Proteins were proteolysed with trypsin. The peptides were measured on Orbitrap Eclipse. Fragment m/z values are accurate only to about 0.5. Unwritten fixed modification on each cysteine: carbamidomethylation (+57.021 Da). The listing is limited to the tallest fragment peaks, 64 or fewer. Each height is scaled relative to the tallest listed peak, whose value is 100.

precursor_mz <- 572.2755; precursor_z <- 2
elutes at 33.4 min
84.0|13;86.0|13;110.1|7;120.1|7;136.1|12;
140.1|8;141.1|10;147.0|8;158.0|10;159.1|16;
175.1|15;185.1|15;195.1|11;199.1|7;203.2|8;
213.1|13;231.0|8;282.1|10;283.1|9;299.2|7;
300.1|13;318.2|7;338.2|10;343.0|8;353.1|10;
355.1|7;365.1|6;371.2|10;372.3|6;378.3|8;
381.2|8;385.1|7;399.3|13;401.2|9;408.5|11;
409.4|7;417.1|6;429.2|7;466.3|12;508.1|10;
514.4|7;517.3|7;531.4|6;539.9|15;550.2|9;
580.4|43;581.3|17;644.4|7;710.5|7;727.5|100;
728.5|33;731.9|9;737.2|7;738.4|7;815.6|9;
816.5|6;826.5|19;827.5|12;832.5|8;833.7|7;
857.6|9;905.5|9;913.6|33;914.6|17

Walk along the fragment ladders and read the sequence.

Taking the precursor at m/z 572.2755 with its charge of 2+, we get a neutral mass of 1142.536 Da.

With water plus a proton (19.018) as the starting point, the y ladder from the C-terminus reads:
y1 175.1: +156.1 = R
y2 338.2: +163.1 = Y
y3 466.3: +128.1 = K/Q
y4 580.4: +114.1 = N
y5 727.5: +147.1 = F
y6 826.5: +99.0 = V
y7 913.6: +87.1 = S
Remaining mass between the last y ion and MH+: 229.9 = a gap consistent with D + D, or E + T, or M + V

Reading the b ions from the N-terminus, with a proton (1.007) as the start:
b2 231.0: +230.0 = a gap consistent with D + D, or E + T, or M + V
b3 318.2: +87.2 = S
b4 417.1: +98.9 = V

From these steps alone: <230.0>SVFN(K/Q)YR.

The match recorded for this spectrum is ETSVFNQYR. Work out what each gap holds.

- ET: calculated 230.090, observed 230.0
Peptide mass: 1142.536 Da (calculated).

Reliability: 99%
Assignments: imm F = 120.1, imm Y = 136.1, y1+ = 175.1, a2+ = 203.2, b2-H2O+ = 213.1, b2+ = 231.0, b3+ = 318.2, y2+ = 338.2, b4-H2O+ = 399.3, b4+ = 417.1, y3+ = 466.3, y4+ = 580.4, y4+ isotope = 581.3, y5-NH3+ = 710.5, y5+ = 727.5, y5+ isotope = 728.5, y6+ = 826.5, y6+ isotope = 827.5, y7+ = 913.6, y7+ isotope = 914.6